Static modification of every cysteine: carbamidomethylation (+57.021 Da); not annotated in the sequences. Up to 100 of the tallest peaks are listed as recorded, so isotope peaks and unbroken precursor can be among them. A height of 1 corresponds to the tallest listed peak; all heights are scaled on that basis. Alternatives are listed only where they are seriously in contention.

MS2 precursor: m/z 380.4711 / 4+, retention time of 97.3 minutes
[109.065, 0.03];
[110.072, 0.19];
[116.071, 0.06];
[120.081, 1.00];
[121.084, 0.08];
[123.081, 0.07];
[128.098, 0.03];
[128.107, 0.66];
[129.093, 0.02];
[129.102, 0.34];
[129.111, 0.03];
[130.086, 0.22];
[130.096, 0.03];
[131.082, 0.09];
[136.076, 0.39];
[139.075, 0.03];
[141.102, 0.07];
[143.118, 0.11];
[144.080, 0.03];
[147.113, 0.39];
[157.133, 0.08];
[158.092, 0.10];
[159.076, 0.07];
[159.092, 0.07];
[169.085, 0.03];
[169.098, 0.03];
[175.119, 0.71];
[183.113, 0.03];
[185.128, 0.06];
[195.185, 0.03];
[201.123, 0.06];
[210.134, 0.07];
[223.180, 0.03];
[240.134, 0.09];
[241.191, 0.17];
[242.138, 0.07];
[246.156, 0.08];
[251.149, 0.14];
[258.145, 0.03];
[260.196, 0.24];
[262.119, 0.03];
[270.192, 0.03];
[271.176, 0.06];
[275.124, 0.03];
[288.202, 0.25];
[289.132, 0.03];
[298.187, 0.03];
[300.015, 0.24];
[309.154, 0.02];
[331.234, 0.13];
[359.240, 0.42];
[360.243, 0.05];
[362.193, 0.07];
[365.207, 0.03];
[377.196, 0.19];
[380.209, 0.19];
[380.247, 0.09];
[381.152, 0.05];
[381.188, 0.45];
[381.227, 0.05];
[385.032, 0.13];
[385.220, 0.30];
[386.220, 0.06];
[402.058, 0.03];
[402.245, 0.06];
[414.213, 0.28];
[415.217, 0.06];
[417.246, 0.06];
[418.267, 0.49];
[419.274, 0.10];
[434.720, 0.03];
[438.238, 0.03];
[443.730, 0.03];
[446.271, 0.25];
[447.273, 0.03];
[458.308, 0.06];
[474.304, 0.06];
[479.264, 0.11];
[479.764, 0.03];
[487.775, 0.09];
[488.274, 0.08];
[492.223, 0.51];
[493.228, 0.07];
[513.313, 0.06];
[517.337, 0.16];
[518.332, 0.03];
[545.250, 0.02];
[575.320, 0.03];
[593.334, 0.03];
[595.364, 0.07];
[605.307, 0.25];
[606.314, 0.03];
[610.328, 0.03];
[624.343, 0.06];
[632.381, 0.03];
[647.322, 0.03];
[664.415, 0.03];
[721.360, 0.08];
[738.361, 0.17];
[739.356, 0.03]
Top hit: RLDKFNEVVSALK (secure, 99%)
PTMs: none; Theoretical neutral mass: 1517.8566 Da; Precursor mass error: -0.8 ppm; Share of listed intensity explained: 31%; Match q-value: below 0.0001; Protein: Unconventional myosin-VI (Myo6, Q64331)
Assigned peaks: immonium F = 120.081 | immonium F iso1 = 121.084 | y1-H2O = 129.102 | y1-NH3 = 130.086 | y1 = 147.113 | y4-NH3^2 = 201.123 | internal-VSA-H2O = 240.134 | internal-VSA = 258.145 | y2 = 260.196 | b2 = 270.192 | y3 = 331.234 | b3 = 385.220 | b3 iso1 = 386.220 | internal-EVVS = 415.217 | y4 = 418.267 | y4 iso1 = 419.274 | b7-NH3^2 = 443.730 | b4 = 513.313 | y5 = 517.337

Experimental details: The sample was obtained from Mus musculus. Proteolysis was carried out with trypsin. The peptide ions were fragmented by HCD; the mass spectrometer was Q Exactive Plus.